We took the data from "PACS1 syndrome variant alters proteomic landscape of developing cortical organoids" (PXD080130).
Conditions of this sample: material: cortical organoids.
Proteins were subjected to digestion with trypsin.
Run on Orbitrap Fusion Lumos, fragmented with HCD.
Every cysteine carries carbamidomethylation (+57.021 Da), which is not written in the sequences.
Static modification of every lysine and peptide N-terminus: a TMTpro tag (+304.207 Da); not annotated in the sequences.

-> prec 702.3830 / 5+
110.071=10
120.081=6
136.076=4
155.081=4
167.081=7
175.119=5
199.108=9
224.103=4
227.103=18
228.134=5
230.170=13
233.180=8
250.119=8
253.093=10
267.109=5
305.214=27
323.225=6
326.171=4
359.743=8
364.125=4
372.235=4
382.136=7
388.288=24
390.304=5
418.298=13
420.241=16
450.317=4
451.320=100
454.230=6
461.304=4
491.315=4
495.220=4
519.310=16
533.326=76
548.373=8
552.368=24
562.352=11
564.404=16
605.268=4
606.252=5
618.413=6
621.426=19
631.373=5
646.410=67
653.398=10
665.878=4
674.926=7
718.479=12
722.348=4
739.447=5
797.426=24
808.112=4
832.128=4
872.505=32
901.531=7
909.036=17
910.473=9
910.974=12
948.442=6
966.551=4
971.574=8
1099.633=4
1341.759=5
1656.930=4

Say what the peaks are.
451.320 y1
564.404 y2
621.426 y3
718.479 y4
359.743 y4 2+
418.298 b1
533.326 b2
646.410 b3
872.505 b5
971.574 b6
1099.633 b7
1341.759 b9
797.426 b11 2+
910.473 b13 2+
832.128 b16 3+
674.926 y7-H3PO4 2+
739.447 y8-H3PO4 2+
909.036 y11-H3PO4 2+
966.551 y12-H3PO4 2+
390.304 a1
618.413 a3
155.081 int PG
199.108 int PE-CO
227.103 int PE
228.134 int VQ
253.093 int HD
267.109 int EH
326.171 int DLP
364.125 int EHD-H2O
382.136 int EHD
454.230 int PEVQ
495.220 int IEHD
562.352 int EK
901.531 int PELEK
110.071 immonium H
305.214 tag ion
910.974 b13 2+ isotope

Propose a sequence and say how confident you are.
IDLPEVQIEHDPELEKES(+79.97)PGLK - almost certain

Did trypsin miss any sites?
1, namely after K16.

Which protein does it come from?
Zinc finger protein 638 (ZNF638, Q14966), residues 1083 to 1104.

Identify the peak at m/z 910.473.
The peak at m/z 910.473 belongs to b13 2+, i.e. the first 13 residues (IDLPEVQIEHDPE), charge 2+.